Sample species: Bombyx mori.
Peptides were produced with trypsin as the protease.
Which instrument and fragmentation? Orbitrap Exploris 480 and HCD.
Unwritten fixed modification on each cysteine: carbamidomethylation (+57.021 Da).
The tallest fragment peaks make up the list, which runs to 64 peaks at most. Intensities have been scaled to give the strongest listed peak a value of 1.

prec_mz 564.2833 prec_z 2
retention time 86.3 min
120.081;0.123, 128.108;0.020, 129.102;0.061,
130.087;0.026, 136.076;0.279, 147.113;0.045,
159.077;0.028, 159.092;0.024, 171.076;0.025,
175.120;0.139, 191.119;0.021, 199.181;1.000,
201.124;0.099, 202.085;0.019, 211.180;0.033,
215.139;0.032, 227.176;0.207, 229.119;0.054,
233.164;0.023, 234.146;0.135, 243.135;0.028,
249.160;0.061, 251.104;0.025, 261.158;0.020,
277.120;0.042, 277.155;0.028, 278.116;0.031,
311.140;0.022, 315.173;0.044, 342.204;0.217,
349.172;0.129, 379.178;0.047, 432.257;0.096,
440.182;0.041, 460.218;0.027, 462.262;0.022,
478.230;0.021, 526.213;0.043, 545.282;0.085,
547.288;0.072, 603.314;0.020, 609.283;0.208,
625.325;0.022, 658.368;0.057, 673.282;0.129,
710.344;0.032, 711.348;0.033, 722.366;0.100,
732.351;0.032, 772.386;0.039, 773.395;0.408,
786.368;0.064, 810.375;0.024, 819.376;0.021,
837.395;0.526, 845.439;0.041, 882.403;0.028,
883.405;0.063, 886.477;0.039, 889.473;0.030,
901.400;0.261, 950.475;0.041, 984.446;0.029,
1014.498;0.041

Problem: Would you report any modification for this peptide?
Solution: Yes: oxidation on M6 and oxidation on M8.

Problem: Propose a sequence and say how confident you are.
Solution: LIDIFM[+15.9949]GM[+15.9949]R
How sure: firm, 99%

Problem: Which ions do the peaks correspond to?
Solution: 175.120 [y1]; 379.178 [y3]; 526.213 [y4]; 673.282 [y5]; 786.368 [y6]; 901.400 [y7]; 227.176 [b2]; 342.204 [b3]; 609.283 [y5-CH4SO]; 722.366 [y6-CH4SO]; 837.395 [y7-CH4SO]; 950.475 [y8-CH4SO]; 199.181 [a2]; 120.081 [imm F]
Probably co-isolated: LYNSILTGDYDSAVR (3+), giving 277.155 [b2]; 432.257 [y4]; 478.230 [b4]; 547.288 [y5]; 882.403 [y8]